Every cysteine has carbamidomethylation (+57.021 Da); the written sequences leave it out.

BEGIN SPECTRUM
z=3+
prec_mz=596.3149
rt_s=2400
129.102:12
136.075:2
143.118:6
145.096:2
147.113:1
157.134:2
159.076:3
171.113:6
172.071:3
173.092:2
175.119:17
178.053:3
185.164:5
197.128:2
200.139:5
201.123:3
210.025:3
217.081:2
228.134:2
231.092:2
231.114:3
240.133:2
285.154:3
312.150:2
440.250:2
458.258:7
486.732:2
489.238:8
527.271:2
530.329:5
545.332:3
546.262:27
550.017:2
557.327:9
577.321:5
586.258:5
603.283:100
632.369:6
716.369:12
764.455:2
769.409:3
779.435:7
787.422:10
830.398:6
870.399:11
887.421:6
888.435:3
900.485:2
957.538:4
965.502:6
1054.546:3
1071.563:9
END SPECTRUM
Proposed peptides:
- TDKIVTELGNLGGGQER (99%)
Formula: C74H127N23O28; Intensity explained: 75%; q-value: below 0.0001; From protein: Glycerol kinase (glpK, A0A9R0U6E9); Location: 107-123; Measured neutral mass: 1785.923 Da; Order not fixed by the main ion series: T1-D2, T6-E7, G14-E16
Fragment ions:
  603.283 y6
  546.262 y5
  175.119 y1
  716.369 y7
  870.399 y9-NH3
  787.422 b7
  557.327 b5
  1071.563 b10
  489.238 y4
  458.258 b4
  830.398 y8
  887.421 y9
  171.113 int LG
  143.118 int LG-CO
  200.139 int NL-CO
  586.258 y6-NH3
  957.538 b9
  172.071 int GN
  285.154 int LGN
  769.409 b7-H2O
  201.123 int VT
  1054.546 b10-NH3
  217.081 b2
  228.134 int NL
  173.092 b3²⁺
  440.250 b4-H2O

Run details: In terms of species, the sample is from Amycolatopsis mediterranei S699. The enzyme used for digestion was trypsin. Instrument for these spectra: Q Exactive.